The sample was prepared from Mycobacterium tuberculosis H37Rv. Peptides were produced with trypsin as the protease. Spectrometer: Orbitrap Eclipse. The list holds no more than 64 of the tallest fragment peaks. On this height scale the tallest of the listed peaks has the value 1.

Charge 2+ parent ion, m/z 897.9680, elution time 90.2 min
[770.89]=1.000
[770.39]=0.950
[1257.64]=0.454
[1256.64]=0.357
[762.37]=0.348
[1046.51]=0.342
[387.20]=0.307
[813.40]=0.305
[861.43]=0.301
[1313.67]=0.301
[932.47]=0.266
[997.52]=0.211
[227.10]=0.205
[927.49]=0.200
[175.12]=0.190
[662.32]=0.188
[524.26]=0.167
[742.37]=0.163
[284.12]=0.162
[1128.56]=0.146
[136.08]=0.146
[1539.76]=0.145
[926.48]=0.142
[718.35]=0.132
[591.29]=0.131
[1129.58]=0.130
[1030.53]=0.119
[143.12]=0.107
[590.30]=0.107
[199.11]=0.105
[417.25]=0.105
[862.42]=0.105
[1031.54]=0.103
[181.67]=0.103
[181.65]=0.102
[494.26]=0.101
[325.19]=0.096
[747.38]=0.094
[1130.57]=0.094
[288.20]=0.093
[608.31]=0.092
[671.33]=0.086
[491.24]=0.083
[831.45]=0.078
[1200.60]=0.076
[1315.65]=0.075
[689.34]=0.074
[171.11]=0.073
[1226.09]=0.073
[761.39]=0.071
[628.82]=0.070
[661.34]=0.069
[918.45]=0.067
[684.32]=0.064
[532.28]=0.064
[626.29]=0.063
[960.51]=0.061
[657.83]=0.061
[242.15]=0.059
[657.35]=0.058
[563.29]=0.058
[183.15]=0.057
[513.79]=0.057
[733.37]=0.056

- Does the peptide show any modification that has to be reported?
  No modifications to list.

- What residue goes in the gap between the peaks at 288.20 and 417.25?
  Measured gap 129.05 versus residue mass 129.04: a match to glutamate (E).

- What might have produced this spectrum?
  - AAIPEGPINAVTEDELR: 0.99

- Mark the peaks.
  175.12: y1, 284.12: internal-PEG, 288.20: y2, 325.19: internal-PIN, 417.25: y3, 494.26: internal-PEGPI, 532.28: y4, 628.82: y11(2+), 657.35: y12(2+), 761.39: y14-H2O(2+), 762.37: y6, 770.39: y14(2+), 770.89: y14(2+) iso1, 861.43: y7, 932.47: y8, 1046.51: y9, 1256.64: y11, 1257.64: y11 iso1, 1313.67: y12, 1539.76: y14
Likely interfering peptide: GLAPGGHAAVGAAQGGYGAMALAAFHPDR (3+, m/z 897.78): 171.11: b2, 242.15: b3, 387.20: y3, 524.26: y4, 590.30: b7, 661.34: b8, 671.33: y5, 742.37: y6, 813.40: y7, 831.45: b10, 926.48: y8, 997.52: y9, 1128.56: y10